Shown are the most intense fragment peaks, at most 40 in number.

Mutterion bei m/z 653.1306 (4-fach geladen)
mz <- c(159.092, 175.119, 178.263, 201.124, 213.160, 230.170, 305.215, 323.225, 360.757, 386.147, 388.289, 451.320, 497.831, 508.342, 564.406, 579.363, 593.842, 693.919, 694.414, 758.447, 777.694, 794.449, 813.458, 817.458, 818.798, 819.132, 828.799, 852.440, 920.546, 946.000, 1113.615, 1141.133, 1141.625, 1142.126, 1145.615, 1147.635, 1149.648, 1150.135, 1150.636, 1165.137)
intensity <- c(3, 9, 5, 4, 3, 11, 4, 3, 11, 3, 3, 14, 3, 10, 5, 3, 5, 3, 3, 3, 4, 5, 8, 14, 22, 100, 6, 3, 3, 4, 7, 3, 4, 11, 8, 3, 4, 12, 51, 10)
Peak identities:
175.119	y1 +R
360.757	y3++ +LK[TMTpro]
497.831	b4++
579.363	b5++ +Y
693.919	b7++ +TQ
305.215	tag ion
Candidate: [TMTpro]-GK[TMTpro]LSYTQQMEDLK[TMTpro]R [fairly confident, 90%]
Mods: a TMTpro tag on the N-terminus, a TMTpro tag on K2 and a TMTpro tag on K13 | Formula: C96[13C]21H196N24[15N]6O33S | Calculated mass: 2608.4828 Da | Matched intensity: 8% | Cleavages seen: 5 of 13 | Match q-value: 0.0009 | Organism: Mus musculus | Order not fixed by the main ion series: G1-S4, T6-Q7, Q8-D11, L12-K13

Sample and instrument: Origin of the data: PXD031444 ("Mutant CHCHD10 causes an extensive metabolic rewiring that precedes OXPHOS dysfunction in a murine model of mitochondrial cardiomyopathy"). Species sampled: Mus musculus. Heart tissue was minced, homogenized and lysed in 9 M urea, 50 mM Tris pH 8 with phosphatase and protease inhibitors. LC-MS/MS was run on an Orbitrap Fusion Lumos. Sample conditions: material: heart. Digested with trypsin. Instrument: Orbitrap Fusion Lumos, HCD.